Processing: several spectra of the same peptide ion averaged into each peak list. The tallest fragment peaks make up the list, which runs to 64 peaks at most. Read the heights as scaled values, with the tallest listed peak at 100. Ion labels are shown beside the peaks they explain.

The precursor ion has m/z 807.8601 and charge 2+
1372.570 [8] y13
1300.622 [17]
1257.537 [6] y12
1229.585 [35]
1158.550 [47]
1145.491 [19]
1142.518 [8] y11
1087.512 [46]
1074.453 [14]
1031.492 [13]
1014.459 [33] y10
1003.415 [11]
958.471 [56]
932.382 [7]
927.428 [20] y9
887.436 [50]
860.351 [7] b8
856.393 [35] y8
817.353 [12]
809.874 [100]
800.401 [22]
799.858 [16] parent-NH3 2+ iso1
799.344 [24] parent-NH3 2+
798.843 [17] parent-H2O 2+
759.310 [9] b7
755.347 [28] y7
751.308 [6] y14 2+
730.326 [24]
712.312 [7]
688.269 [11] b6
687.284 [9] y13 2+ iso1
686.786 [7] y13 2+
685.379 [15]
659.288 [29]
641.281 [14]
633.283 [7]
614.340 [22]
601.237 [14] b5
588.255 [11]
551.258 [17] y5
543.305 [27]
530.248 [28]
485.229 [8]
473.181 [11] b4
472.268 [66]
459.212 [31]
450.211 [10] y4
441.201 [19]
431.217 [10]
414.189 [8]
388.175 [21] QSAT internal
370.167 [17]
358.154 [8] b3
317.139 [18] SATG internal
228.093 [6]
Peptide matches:
- LEDDQSATGFTSESK (confident, 99%)
Mods: none | Elemental formula: C66H103N17O30 | Monoisotopic mass: 1613.7057 Da | Order not fixed by the main ion series: G9-F10, S12-K15

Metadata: Sample origin: Zea mays. MS2 fragmentation method: CID.